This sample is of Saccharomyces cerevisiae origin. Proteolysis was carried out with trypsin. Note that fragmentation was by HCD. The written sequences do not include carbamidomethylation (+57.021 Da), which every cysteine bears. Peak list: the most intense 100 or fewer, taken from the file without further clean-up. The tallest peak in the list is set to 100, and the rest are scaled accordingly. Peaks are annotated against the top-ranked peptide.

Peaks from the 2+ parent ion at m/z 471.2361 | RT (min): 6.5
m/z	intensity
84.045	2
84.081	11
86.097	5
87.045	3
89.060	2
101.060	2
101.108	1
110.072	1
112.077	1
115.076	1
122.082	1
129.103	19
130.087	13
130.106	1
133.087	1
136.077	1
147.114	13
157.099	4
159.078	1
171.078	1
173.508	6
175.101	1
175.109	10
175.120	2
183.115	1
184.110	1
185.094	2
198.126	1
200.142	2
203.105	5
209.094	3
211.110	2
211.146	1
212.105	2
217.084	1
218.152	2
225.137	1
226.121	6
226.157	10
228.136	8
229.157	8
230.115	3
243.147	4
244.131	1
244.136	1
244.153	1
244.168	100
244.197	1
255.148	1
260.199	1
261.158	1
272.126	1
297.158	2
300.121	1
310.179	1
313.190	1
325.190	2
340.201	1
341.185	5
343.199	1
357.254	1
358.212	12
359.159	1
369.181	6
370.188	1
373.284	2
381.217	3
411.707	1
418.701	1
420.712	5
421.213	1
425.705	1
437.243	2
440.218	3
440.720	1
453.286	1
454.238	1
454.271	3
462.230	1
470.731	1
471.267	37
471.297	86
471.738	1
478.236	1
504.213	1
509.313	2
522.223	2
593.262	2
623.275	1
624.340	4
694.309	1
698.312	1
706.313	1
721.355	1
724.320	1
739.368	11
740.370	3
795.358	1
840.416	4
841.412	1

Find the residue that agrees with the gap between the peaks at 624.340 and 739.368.
The interval measures 115.028 and matches aspartate (D), residue mass 115.027.

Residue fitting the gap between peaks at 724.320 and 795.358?
The residue matching the gap of 71.038 is alanine (A), residue mass 71.037.

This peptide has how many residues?
Number of residues: 8.

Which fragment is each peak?
147.114 y(1) +K, 218.152 y(2) +A, 381.217 y(3) +Y, 509.313 y(4) +K, 624.340 y(5) +D, 739.368 y(6) +D, 840.416 y(7) +T, 420.712 y(7)^2, 203.105 b(2) +TT, 724.320 b(6), 795.358 b(7) +A, 129.103 y(1)-H2O, 130.087 y(1)-NH3, 200.142 y(2)-H2O, 721.355 y(6)-H2O, 411.707 y(7)-H2O^2, 185.094 b(2)-H2O, 300.121 b(3)-H2O, 272.126 b(5)-H2O^2, 706.313 b(6)-H2O, 175.109 a(2), 462.230 p-H2O^2, 359.159 DDK internal, 478.236 DKYA internal, 522.223 DDKY internal, 84.081 imm. K-NH3, 101.108 imm. K, 136.077 imm. Y, 130.106 y(1)-H2O iso1, 421.213 y(7)^2 iso1, 740.370 y(6) iso1, 841.412 y(7) iso1

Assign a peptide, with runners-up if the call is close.
1) TTDDKYAK (prob. 99%)

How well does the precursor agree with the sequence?
Since the calculated m/z is 471.2324, the error works out to +7.9 ppm.

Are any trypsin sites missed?
Missed cleavage count: 1; located after K5.

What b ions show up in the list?
b2, b6 and b7.